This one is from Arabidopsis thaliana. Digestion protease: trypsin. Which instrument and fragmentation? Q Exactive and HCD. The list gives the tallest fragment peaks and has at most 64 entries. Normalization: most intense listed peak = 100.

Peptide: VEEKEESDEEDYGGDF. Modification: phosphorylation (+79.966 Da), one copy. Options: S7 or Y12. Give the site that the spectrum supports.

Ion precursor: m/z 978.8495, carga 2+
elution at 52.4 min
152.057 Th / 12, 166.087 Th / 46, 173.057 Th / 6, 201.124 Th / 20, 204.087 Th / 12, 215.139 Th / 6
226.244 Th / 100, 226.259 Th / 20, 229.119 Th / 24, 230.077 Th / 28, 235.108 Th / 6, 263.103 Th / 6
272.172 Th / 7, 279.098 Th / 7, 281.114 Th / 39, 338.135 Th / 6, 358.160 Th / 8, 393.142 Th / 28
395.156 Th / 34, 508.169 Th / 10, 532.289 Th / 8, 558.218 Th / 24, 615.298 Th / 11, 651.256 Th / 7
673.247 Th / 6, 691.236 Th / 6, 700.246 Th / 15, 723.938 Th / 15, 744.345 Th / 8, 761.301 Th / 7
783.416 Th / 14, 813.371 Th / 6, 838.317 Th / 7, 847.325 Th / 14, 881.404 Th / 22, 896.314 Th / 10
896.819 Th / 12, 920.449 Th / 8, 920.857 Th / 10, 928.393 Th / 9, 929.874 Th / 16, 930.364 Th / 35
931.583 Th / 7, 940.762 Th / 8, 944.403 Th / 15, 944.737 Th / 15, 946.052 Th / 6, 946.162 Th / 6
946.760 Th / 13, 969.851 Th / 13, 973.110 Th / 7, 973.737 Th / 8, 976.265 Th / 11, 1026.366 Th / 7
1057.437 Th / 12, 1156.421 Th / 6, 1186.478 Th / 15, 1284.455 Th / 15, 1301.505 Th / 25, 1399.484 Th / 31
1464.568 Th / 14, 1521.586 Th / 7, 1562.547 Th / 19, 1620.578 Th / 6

What is seen for y5 at 558.218, b11²⁺ at 700.246 and b11 at 1399.484 fits S7 and does not fit Y12. Modified at S7: VEEKEES[Phospho]DEEDYGGDF.

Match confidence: 0.99
Annotation:
- y1, 166.087
- y2, 281.114
- y3, 338.135
- y4, 395.156
- y5, 558.218
- y6, 673.247
- b2, 229.119
- b3, 358.160
- b5, 615.298
- b6, 744.345
- b8, 1026.366
- b10, 1284.455
- b11, 1399.484
- b11²⁺, 700.246
- b12, 1562.547
- b15²⁺, 896.314
- y2-H2O, 263.103
- b7-H3PO4, 813.371
- b8-H3PO4, 928.393
- b9-H3PO4, 1057.437
- b10-H3PO4, 1186.478
- b11-H3PO4, 1301.505
- b11-H3PO4²⁺, 651.256
- b11-H2O²⁺, 691.236
- b12-H3PO4, 1464.568
- b13-H3PO4, 1521.586
- b13-H3PO4²⁺, 761.301
- b15-H3PO4²⁺, 847.325
- a2, 201.124
- precursor-H2O²⁺, 969.851
- internal GD, 173.057
- internal GGD, 230.077
- internal DY, 279.098
- internal DYGG, 393.142
- b15²⁺ 13C, 896.819